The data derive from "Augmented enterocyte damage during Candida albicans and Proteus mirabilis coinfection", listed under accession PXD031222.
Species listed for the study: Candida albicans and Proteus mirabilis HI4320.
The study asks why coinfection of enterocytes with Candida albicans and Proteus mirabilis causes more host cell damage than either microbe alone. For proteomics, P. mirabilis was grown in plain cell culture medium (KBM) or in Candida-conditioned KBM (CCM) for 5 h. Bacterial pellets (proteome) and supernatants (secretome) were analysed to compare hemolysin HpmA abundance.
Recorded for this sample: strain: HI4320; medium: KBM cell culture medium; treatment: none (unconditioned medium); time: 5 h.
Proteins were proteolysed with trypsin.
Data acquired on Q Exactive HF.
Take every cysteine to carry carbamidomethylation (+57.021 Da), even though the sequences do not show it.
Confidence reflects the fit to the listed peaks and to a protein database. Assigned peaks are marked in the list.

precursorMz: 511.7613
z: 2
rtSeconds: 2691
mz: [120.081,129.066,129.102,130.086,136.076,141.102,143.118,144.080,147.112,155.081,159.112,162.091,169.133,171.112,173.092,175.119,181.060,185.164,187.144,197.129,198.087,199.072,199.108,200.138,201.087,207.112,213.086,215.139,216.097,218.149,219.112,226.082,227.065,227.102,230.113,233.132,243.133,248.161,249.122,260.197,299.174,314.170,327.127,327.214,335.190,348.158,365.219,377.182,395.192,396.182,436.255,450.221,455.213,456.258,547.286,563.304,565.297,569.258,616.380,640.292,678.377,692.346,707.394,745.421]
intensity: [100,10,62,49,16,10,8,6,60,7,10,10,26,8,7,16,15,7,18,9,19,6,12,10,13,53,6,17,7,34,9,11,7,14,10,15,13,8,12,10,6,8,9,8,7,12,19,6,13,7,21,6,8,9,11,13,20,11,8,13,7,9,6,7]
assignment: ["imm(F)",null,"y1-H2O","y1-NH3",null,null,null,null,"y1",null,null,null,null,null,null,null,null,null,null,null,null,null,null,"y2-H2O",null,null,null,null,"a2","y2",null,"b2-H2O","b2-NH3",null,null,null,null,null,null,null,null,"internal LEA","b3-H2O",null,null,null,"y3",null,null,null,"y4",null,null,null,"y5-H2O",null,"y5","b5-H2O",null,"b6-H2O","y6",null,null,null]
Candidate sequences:
  QDTLEAFAK (confident, 99%)
Modified residues: none; Matched intensity: 47%; Cleavages seen: 6 of 8